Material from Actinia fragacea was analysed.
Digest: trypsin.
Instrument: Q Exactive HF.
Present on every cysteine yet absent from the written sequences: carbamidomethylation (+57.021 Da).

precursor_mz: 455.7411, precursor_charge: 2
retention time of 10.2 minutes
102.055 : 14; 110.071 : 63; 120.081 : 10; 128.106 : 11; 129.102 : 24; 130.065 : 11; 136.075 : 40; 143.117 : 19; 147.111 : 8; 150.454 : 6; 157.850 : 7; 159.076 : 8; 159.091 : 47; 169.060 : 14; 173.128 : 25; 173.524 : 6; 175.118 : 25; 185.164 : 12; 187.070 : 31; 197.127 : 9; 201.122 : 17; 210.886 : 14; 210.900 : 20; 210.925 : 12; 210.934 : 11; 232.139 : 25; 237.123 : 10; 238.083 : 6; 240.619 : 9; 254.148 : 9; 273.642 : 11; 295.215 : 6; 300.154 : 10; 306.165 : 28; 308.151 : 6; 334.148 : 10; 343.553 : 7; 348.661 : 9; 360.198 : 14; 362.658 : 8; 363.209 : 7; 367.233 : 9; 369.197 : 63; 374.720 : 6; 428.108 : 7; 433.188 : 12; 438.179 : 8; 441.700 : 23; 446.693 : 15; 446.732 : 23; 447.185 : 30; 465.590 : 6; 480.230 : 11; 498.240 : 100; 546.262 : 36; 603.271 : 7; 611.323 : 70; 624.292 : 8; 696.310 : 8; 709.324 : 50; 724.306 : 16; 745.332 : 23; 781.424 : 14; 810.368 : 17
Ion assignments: a_1 (102.06), Imm-H (110.07), a_2 (159.08), b_2-H2O (169.06), y_1 (175.12), b_2 (187.07), y_2 (232.14), y_4-H2O²⁺ (240.62), b_3 (300.15), y_5²⁺ (306.17), y_3 (369.20), precursor-H2O²⁺ (446.73), y_4-H2O (480.23), y_4 (498.24), y_5 (611.32), y_7 (781.42)
Interpretation: EGLIEHGR (confident)
Chemical formula: C38H63N13O13
Explained intensity: 42%
Bonds covered: 7 of 7
Protein: transketolase (LOC116305455, A0A6P8IW28)
Neutral mass: 909.468 Da
Order not shown by the fragments: none